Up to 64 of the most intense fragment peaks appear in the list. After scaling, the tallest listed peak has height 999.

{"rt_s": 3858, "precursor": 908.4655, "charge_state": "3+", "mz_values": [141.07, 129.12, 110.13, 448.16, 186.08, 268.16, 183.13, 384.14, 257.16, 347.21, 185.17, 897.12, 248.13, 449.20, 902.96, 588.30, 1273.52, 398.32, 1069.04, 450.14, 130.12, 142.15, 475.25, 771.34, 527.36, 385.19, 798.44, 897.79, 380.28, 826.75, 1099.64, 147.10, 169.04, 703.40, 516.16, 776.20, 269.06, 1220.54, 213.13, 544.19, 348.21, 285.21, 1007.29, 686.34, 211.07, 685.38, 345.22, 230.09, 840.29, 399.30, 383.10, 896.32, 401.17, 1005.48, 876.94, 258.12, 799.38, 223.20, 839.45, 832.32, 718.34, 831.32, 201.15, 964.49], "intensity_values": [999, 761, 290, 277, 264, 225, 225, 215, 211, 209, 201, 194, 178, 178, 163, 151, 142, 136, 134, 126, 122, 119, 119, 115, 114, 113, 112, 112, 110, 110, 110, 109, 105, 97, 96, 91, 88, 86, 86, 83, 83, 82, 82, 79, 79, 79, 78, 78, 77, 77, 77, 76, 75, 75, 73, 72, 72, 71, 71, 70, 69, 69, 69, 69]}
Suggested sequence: K[Carbamidomethyl]VLESAIANAEHNDGADIDDLKVTK 80% or [Carbamidomethyl]-KVLESAIANAEHNDGADIDDLKVTK 5%
Observed mass: 2722.375 Da
Peak annotations (best match): 110.13 is imm H | 129.12 is y1-H2O | 147.10 is y1 | 230.09 is y2-H2O | 248.13 is y2 | 257.16 is a2 | 268.16 is b2-NH3 | 285.21 is b2 | 347.21 is y3 | 380.28 is b3-H2O | 398.32 is b3 | 475.25 is y4 | 527.36 is b4 | 588.30 is y5 | 686.34 is y6-NH3 | 703.40 is y6 | 718.34 is b13++ | 771.34 is y14++ | 776.20 is y22+++ | 798.44 is b7 | 799.38 is b7 iso1 | 839.45 is b16++ | 897.12 is b17++ | 1220.54 is y23++

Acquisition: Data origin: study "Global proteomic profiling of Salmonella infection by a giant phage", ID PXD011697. The sample is from Salmonella phage SPN3US. The sample: material: cells; medium: M9CA medium with glucose. Proteins were cut into peptides with trypsin. Instrument = Orbitrap Fusion Lumos. Fragments were measured at unit resolution, so match them within 0.5 m/z.